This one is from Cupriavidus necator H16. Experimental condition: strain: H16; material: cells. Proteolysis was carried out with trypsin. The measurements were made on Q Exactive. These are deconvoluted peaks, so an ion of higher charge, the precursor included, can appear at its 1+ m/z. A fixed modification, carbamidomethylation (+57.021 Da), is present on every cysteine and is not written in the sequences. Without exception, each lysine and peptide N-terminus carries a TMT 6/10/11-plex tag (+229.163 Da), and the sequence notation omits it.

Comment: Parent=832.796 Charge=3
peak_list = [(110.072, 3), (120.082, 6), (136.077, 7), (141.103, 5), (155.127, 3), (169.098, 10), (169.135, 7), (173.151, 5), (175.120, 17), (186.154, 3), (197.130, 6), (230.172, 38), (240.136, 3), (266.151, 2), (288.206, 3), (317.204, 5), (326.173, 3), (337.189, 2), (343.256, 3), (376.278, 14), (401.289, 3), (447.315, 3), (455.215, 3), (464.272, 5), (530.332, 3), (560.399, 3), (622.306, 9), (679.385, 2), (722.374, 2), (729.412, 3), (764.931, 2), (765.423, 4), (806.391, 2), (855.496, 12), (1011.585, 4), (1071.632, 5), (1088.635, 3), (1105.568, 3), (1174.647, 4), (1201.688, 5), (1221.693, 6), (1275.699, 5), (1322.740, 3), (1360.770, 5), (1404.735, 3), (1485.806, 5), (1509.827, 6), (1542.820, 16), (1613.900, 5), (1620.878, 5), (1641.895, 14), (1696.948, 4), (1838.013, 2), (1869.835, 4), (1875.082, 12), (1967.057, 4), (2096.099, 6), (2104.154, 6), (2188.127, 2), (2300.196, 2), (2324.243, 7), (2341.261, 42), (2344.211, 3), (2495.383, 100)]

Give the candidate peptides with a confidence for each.
YGGDIKETYGVPVEEILR (0.99)

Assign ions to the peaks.
230.172 cleaved tag, 175.120 y1, 1542.820 b10, 1641.895 b11, 1875.082 y14, 855.496 y7, 622.306 b4, 136.077 Imm-Y, 1221.693 b7, 2096.099 b15, 2104.154 y17, 1485.806 b9, 1613.900 a11, 1275.699 y11, 1967.057 b14, 1011.585 y9, 1174.647 y10, 530.332 y4, 1322.740 b8, 326.173 internal PVE, 1404.735 y12, 455.215 internal PVEE, 401.289 y3, 288.206 y2, 1838.013 b13

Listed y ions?
y1, y2, y3, y4, y7, y9, y10, y11, y12, y14 and y17.

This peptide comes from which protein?
Fructose-bisphosphate aldolase, chromosomal (cbbAC, Q59100), residues 248 to 265 (not unique: other genes encoding it, 1).

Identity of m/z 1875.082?
The signal at m/z 1875.082 is annotated y14: the last 14 residues (IKETYGVPVEEILR), charge 1+.